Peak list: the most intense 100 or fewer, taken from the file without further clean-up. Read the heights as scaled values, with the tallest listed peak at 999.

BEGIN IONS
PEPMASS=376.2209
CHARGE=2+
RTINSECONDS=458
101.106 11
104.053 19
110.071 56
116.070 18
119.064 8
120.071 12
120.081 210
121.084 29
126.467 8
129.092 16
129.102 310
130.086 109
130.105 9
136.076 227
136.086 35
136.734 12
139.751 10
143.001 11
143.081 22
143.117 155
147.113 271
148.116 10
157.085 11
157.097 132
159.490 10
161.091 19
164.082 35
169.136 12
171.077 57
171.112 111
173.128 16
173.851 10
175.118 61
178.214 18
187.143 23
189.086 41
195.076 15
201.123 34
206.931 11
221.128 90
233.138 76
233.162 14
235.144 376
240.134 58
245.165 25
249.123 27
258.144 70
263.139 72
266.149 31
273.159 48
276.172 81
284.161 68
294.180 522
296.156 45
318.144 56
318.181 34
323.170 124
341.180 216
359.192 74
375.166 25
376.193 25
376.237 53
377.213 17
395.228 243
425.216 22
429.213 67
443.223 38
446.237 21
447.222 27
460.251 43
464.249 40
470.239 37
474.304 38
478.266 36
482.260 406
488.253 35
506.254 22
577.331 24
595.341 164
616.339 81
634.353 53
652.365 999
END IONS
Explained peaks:
147.113 → y1
294.180 → y2
395.228 → y3
482.260 → y4
595.341 → y5
652.365 → y6
157.097 → b2
130.086 → y1-NH3
276.172 → y2-H2O
464.249 → y4-H2O
577.331 → y5-H2O
634.353 → y6-H2O
129.102 → a2
143.117 → internal GL-CO
161.091 → internal ST-CO
171.077 → internal ST-H2O
171.112 → internal GL
173.128 → internal LS-CO
189.086 → internal ST
201.123 → internal LS
221.128 → internal TF-CO
240.134 → internal GLS-H2O
249.123 → internal TF
258.144 → internal GLS
359.192 → internal GLST
101.106 → imm(K)
120.081 → imm(F)
121.084 → imm(F) iso1
130.105 → a2 iso1
148.116 → y1 iso1
Proposed peptide: VGLSTFK, probability 99%
PTMs: none
Share of listed intensity explained: 64%
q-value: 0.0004
Neutral mass: 750.427 Da

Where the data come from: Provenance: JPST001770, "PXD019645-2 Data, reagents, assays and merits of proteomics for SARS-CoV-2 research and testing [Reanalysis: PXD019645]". Digested with trypsin. The peptides were measured on Orbitrap Fusion Lumos.